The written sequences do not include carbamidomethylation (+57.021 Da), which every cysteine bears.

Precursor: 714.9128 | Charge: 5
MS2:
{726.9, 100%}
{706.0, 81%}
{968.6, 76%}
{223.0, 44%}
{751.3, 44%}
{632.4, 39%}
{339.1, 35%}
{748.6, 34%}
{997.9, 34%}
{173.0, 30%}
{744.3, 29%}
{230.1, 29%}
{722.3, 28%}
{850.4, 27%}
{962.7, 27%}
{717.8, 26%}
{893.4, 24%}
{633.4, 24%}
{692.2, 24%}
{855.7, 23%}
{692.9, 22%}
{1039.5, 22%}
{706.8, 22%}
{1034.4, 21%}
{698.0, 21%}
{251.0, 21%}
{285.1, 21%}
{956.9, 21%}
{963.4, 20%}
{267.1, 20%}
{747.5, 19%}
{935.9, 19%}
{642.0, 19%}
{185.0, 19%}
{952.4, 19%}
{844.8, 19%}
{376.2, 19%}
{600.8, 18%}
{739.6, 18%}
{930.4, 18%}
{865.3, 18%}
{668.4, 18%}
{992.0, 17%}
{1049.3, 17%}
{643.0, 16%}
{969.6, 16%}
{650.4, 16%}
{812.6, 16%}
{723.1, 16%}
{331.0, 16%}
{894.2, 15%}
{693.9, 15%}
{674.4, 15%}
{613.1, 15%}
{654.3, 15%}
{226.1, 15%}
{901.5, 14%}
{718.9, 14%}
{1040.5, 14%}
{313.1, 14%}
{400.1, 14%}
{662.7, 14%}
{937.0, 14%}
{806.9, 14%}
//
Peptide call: DGGTSYSPQENSHNHSALHSSNSHSSNPSNNPSK[Label:13C(6)15N(2)] (99%)
Modified residues: a heavy SILAC label on K34 | Molecular formula: C136[13C]6H212N48[15N]2O59 | Precursor error: +0.2 ppm | Matched intensity: 31% | Protein match: WW domain-containing adapter protein with coiled-coil (WAC, Q9BTA9) | Neutral mass: 3569.528 Da
Peak labels: 968.6: y27^3, 751.3: y7, 632.4: y12^2, 339.1: y3, 173.0: b2, 230.1: b3, 893.4: b9, 1039.5: y10, 952.4: y9, 376.2: y7^2, 865.3: y8 or a9, 1049.3: y20^2, 331.0: b4, 894.2: b9 13C, 654.3: y6, 901.5: y17^2, 1040.5: y10 13C, 313.1: b4-H2O, 400.1: b5-H2O

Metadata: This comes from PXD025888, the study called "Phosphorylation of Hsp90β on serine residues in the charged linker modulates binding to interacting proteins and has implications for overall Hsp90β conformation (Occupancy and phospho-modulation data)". Sample: Homo sapiens. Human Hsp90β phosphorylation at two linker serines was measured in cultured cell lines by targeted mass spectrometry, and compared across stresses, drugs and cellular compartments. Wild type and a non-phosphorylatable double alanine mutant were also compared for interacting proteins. The experiment used Orbitrap Fusion as its mass spectrometer. The fragment scans are low resolution (about ±0.5 m/z).